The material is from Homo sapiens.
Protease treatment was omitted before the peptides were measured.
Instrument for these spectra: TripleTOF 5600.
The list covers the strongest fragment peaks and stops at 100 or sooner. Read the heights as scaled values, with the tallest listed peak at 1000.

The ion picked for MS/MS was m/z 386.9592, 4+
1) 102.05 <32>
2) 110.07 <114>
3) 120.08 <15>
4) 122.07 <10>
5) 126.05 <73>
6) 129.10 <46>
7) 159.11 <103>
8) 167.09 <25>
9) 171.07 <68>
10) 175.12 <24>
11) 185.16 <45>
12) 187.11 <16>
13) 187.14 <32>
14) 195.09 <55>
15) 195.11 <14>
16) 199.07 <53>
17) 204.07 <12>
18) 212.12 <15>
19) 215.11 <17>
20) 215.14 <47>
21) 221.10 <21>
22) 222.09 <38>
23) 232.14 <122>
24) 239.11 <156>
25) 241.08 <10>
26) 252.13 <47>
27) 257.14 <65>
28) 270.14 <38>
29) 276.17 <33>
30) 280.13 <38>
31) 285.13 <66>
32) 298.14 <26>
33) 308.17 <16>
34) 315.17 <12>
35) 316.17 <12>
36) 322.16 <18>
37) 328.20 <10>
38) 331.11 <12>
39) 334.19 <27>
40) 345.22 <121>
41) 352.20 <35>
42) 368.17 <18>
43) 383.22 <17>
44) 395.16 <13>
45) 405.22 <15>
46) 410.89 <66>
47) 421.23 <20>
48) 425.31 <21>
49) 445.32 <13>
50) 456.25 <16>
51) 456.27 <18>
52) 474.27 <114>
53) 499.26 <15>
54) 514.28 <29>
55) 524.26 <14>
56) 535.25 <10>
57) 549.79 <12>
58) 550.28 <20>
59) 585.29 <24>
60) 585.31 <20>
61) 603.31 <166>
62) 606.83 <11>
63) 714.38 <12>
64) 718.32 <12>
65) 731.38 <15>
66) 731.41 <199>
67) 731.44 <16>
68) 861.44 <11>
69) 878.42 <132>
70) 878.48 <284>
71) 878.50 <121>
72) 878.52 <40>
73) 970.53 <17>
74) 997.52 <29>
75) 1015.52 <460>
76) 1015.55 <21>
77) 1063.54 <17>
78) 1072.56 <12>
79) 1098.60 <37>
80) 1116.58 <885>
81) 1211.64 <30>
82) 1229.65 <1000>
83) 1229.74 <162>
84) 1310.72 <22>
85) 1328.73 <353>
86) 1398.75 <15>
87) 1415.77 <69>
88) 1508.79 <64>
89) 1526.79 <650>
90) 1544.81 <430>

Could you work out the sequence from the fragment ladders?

The neutral mass of the precursor (m/z 386.9592, 4+) is 1543.808 Da.

y series, read from the C-terminus, beginning at water plus a proton (19.018):
y1 175.12: +156.10 = R
y2 232.14: +57.02 = G
y3 345.22: +113.08 = L/I
y4 474.27: +129.05 = E
y5 603.31: +129.04 = E
y6 731.41: +128.10 = K
y7 878.48: +147.07 = F
y8 1015.55: +137.07 = H
y9 1116.58: +101.03 = T
y10 1229.65: +113.07 = L/I
y11 1328.73: +99.08 = V
y12 1415.77: +87.04 = S
Beyond the last y ion, up to the whole peptide (MH+): 129.04 = E

The peptide comes out as ESVITHFKEEIGR, calculated mass 1543.799 Da. Note that the steps do not separate L from I.

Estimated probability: 99%
Identified fragments:
| m/z | ion |
|---|---|
| 102.05 | a_1 |
| 110.07 | imm. H |
| 120.08 | imm. F |
| 159.11 | int(SV-CO) |
| 175.12 | y_1 |
| 187.11 | int(SV) |
| 187.14 | int(IT-CO) |
| 199.07 | b_2-H2O |
| 215.11 | y_2-NH3 |
| 215.14 | int(IT) |
| 221.10 | int(TH-H2O) |
| 232.14 | y_2 |
| 239.11 | int(TH) |
| 257.14 | int(HF-CO) |
| 276.17 | int(FK) |
| 285.13 | int(HF) |
| 298.14 | b_3-H2O |
| 308.17 | y_10++++ |
| 328.20 | y_3-NH3 |
| 334.19 | b_6++ |
| 345.22 | y_3 |
| 352.20 | int(ITH) |
| 405.22 | int(FKE) |
| 456.25 | y_4-H2O |
| 474.27 | y_4 |
| 499.26 | y_8-H2O++ |
| 514.28 | int(THFK) |
| 549.79 | y_9-H2O++ |
| 550.28 | y_9-NH3++ |
| 585.29 | y_5-H2O |
| 603.31 | y_5 |
| 606.83 | y_10-NH3++ |
| 714.38 | y_6-NH3 |
| 731.41 | y_6 |
| 861.44 | y_7-NH3 |
| 878.48 | y_7 |
| 997.52 | y_8-H2O |
| 1015.55 | y_8 |
| 1098.60 | y_9-H2O |
| 1116.58 | y_9 |
| 1211.64 | y_10-H2O |
| 1229.65 | y_10 |
| 1310.72 | y_11-H2O |
| 1328.73 | y_11 |
| 1398.75 | y_12-NH3 |
| 1415.77 | y_12 |
| 1544.81 | parent |